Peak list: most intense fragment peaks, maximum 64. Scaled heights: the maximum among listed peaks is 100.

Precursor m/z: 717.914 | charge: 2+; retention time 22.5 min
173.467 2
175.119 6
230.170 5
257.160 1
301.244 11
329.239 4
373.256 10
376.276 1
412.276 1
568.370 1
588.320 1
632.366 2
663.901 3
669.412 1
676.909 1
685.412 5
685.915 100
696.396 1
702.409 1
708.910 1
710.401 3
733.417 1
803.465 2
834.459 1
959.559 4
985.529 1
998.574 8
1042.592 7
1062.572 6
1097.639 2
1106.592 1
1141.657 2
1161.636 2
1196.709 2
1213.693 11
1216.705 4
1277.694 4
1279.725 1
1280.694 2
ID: (+229.16)-VM(+15.99)GVTTLDVVR
Certainty: 0.99
Elemental formula: C59[13C]4H112N15[15N]O19S; Calculated mass: 1433.8115 Da; Bond coverage: 8 of 10; Observed mass: 1433.813 Da
Fragment ions: 175.119 (y1 +R), 373.256 (y3 +VV), 702.409 (y6 +TLD), 803.465 (y7 +T), 959.559 (y9 +GV), 1106.592 (y10 +M(+15.99)), 329.239 (b1 +(+229.16)-V), 632.366 (b4 +M(+15.99)GV), 733.417 (b5 +T), 834.459 (b6 +T), 1062.572 (b8 +LD), 1161.636 (b9 +V), 257.160 (y2-NH3), 1042.592 (y10-CH4SO), 412.276 (b2-CH4SO), 568.370 (b4-CH4SO), 669.412 (b5-CH4SO), 998.574 (b8-CH4SO), 1097.639 (b9-CH4SO), 1196.709 (b10-CH4SO), 301.244 (a1), 685.915 (parent-CH4SO 2+), 708.910 (parent-H2O 2+), 230.170 (intact tag)

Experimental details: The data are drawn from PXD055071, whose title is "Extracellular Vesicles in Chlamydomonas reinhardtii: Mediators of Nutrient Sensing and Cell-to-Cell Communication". The analysed material came from Chlamydomonas reinhardtii. Recorded for this sample: material: extracellular vesicles from culture medium. The protease used was trypsin. Fragmentation by HCD; spectra measured on Orbitrap Fusion.